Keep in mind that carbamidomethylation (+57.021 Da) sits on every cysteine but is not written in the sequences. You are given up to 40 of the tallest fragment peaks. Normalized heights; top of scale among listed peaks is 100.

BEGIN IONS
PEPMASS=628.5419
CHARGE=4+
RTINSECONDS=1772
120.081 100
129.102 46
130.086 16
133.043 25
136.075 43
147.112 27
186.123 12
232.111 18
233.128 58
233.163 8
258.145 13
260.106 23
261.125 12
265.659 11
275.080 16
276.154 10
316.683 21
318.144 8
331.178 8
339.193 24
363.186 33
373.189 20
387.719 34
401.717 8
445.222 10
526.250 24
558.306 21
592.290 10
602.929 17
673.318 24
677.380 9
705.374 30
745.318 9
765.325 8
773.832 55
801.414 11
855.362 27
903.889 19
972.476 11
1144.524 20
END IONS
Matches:
1. GKCVLFPYGGCQGN[Deamidated]GNKFYSEK [98%]
Mods: deamidation on N14 | Calculated monoisotopic mass: 2510.1359 Da | Error: +1.0 ppm | Share of listed intensity explained: 87% | From protein: Protein AMBP (AMBP, P02760) | Protein's organism: Homo sapiens | Neutral mass: 2510.138 Da | Order not shown by the fragments: G1-K2, C3-V4, G10-Q12, G13-N14, G15-N16
Peak identities: {"120.081": "F immonium", "233.128": "int PY-CO", "773.832": "y14^2+", "129.102": "y1-H2O", "136.075": "Y immonium", "363.186": "y3", "705.374": "b6", "147.112": "y1", "855.362": "y15^2+", "133.043": "C(cam) immonium", "673.318": "y5", "526.250": "y4", "260.106": "int CV", "558.306": "b5", "373.189": "int CVL", "1144.524": "y10", "903.889": "y16^2+", "232.111": "int CV-CO", "602.929": "y16^3+", "130.086": "y1-NH3", "275.080": "int GGC", "258.145": "y2-H2O", "186.123": "b2", "261.125": "int PY", "801.414": "y6", "972.476": "y8", "445.222": "b4", "276.154": "y2", "745.318": "y13^2+", "677.380": "a6", "765.325": "y14-NH3^2+", "401.717": "b7^2+", "318.144": "int PYG"}

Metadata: Organism: Homo sapiens. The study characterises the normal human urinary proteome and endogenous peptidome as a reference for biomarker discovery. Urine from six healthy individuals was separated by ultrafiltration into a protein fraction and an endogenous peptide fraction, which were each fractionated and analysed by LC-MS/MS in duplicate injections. The sample: material: urine; clinical group: healthy; extract: protein fraction (ultrafiltration retentate, digested); fraction: fraction 7-9; method: LC-MS/MS, Q Exactive. The method of fragmentation was HCD.